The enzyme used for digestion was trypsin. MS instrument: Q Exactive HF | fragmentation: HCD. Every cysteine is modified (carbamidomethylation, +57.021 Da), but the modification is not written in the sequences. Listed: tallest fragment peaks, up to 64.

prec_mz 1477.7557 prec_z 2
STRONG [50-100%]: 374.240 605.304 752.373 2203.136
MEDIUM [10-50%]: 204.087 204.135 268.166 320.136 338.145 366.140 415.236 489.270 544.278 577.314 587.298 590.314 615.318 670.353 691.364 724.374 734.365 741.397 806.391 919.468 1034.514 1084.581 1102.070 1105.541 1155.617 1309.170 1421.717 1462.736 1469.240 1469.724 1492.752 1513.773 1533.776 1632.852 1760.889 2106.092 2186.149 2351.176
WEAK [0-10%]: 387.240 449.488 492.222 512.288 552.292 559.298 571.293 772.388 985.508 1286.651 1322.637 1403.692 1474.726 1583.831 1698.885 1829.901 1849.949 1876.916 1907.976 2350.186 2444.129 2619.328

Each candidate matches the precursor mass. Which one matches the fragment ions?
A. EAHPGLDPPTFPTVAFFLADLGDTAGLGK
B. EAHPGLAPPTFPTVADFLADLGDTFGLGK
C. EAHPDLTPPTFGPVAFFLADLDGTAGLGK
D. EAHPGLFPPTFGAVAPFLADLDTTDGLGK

Result: D, EAHPGLFPPTFGAVAPFLADLDTTDGLGK. The counts of b and y ions that match are 7 for A, 7 for B, 4 for C and 27 for D.

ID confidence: high, 99%
Fragment annotation: 752.373 [b7], 374.240 [y4], 2203.136 [y22], 605.304 [b6], 338.145 [b3], 1462.736 [y14], 1492.752 [b15], 691.364 [y7], 1102.070 [y22++], 724.374 [a7], 1533.776 [y15], 919.468 [y9], 734.365 [b7-H2O], 806.391 [y8], 1421.717 [b14], 415.236 [PGLF internal], 320.136 [b3-H2O], 590.314 [y6], 268.166 [PGL internal], 544.278 [PFLAD internal], 489.270 [y5], 1469.240 [precursor-NH3++], 204.135 [y2], 587.298 [b6-H2O], 1309.170 [y26++], 2351.176 [y23 13C], 1105.541 [y11], 1760.889 [y18], 1632.852 [y16], 2106.092 [y21], 1034.514 [y10], 492.222 [b5], 512.288 [PGLFP internal], 1849.949 [b18], 1322.637 [b13], 1474.726 [b15-H2O], 1907.976 [y19], 2350.186 [y23], 1403.692 [b14-H2O]